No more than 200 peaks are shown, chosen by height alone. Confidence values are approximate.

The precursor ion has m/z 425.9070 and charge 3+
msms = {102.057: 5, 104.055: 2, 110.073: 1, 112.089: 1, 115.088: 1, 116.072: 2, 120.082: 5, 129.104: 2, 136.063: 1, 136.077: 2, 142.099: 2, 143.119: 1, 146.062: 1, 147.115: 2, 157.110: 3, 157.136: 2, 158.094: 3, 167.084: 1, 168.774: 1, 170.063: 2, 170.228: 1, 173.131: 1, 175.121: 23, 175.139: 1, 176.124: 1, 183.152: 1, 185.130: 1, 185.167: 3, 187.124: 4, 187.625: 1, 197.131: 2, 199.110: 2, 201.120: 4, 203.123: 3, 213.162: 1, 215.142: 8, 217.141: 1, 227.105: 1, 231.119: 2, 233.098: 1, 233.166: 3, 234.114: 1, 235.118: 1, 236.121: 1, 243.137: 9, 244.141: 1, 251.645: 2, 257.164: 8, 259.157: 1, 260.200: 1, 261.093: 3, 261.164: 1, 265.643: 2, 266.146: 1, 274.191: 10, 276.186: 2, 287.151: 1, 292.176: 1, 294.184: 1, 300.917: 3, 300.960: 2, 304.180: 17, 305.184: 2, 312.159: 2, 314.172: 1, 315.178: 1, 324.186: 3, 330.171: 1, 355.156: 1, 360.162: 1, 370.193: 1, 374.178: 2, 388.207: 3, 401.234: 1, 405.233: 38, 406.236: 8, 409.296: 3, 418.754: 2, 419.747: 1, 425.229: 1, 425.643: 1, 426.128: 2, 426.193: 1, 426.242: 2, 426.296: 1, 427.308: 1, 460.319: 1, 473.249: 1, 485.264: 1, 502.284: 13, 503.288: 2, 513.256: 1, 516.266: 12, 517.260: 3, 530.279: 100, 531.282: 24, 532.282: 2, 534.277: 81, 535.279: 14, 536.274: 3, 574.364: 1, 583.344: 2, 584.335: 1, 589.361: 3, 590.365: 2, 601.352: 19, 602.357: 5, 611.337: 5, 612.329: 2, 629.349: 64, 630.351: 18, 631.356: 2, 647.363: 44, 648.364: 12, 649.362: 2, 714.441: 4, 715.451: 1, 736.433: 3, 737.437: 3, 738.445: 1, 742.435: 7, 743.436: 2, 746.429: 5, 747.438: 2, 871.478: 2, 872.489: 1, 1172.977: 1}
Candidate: RFPEVLEMVR
Certainty: 99%
Alternative assignments: none found
Precursor mass error: +14.6 ppm
Intensity explained: 86%
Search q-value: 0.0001
Source protein: Type 1 glutamine amidotransferase domain-containing protein (RAK27_04415, A0AAW9JMS3)
Measured neutral mass: 1274.699 Da
Order not fixed by the main ion series: R1-F2
Marked peaks: 530.279 b4, 534.277 y4, 629.349 b5, 647.363 y5, 405.233 y3, 531.282 b4 isotope, 175.121 y1, 601.352 a5, 630.351 b5 isotope, 304.180 b2, 535.279 y4 isotope, 502.284 a4, 516.266 y4-H2O, 648.364 y5 isotope, 274.191 y2, 243.137 LE internal, 257.164 y2-NH3, 406.236 y3 isotope, 215.142 LE-CO internal, 742.435 b6, 120.082 F immonium, 102.057 E immonium, 746.429 y6, 611.337 b5-H2O, 602.357 a5 isotope, 714.441 a6, 201.120 b3(2+), 324.186 y5(2+), 185.167 VL-CO internal, 157.110 y1-H2O, 158.094 y1-NH3, 261.093 EM internal, 203.123 y3(2+), 388.207 y3-NH3, 743.436 b6 isotope, 649.362 y5 2nd isotope, 503.288 a4 isotope, 231.119 MV internal, 747.438 y6 isotope, 265.643 b4(2+), 631.356 b5 2nd isotope, 305.184 b2 isotope, 276.186 a2, 532.282 b4 2nd isotope, 374.178 FPE internal, 104.055 M immonium, 871.478 b7, 199.110 PE-CO internal, 513.256 b4-NH3, 213.162 VL internal, 233.098 EM-CO internal, 287.151 b2-NH3, 112.089 R-NH3 immonium, 401.234 b3, 315.178 b5(2+), 176.124 y1 isotope, 266.146 b4(2+) isotope, 872.489 b7 isotope, 244.141 LE internal isotope, 473.249 FPEV internal, 360.162 EMV internal, 227.105 PE internal

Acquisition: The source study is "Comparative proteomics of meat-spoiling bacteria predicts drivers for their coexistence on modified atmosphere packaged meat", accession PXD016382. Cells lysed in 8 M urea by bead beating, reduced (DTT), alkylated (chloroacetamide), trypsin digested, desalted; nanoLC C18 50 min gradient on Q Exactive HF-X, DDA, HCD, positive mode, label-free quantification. Sample conditions: material: bacterial cells; medium: meat simulation medium; time: exponential growth phase. The proteins were cleaved with trypsin. Instrument = Q Exactive HF-X; fragmentation = HCD.